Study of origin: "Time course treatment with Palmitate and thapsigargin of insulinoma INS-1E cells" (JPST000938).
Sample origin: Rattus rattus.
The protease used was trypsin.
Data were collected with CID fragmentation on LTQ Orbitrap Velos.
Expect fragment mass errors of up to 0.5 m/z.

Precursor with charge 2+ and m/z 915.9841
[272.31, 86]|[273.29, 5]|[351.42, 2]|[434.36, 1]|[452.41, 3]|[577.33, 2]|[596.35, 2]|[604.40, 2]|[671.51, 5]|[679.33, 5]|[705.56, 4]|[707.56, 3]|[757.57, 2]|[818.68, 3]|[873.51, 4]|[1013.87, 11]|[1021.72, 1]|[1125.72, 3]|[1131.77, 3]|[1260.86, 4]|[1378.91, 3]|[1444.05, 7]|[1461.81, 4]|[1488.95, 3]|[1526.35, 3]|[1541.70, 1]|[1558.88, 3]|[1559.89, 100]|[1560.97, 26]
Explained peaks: y2 = 272.31, y9 = 1013.87, b1 = 434.36, b4 = 818.68, b7 = 1131.77, b8 = 1260.86, b11 = 1559.89, b11 iso1 = 1560.97
Match: [+304.2054]-ELRDQNAEALDPR
ID confidence: very likely, 90%
Modified residues: an iTRAQ 8-plex tag on the N-terminus | Error: -0.1 ppm | Matched intensity: 78% | Backbone bonds with an ion: 5 of 12 | Neutral mass: 1829.954 Da